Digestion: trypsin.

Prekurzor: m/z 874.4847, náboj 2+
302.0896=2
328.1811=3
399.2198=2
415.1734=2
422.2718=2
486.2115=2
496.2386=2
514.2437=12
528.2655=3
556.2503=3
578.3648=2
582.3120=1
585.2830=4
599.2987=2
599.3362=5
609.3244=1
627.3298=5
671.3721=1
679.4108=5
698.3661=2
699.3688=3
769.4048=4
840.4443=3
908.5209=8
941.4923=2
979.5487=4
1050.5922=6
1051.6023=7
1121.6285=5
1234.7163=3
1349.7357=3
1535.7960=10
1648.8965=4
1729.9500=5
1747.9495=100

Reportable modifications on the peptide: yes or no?
No modification to report.

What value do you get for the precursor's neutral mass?
The value is 1746.955 Da, the product of (m/z − 1.00728) and 2.

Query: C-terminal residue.
Lysine (K)

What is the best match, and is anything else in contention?
VLDADLAAATQTGVFKK
Estimated confidence: 99%

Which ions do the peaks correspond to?
328.18 b3, 399.22 b4, 422.27 y3, 496.24 b5-H2O, 514.24 b5, 578.36 y5, 599.34 a6, 609.32 b6-H2O, 627.33 b6, 679.41 y6, 698.37 b7, 769.40 b8, 840.44 b9, 908.52 y8, 941.49 b10, 979.55 y9, 1050.59 y10, 1051.60 y10 isotope, 1121.63 y11, 1234.72 y12, 1349.74 y13, 1535.80 y15, 1648.90 y16, 1747.95 precursor

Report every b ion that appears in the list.
b3, b4, b5, b6, b7, b8, b9 and b10.

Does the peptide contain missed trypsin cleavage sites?
Yes, 1: after K16.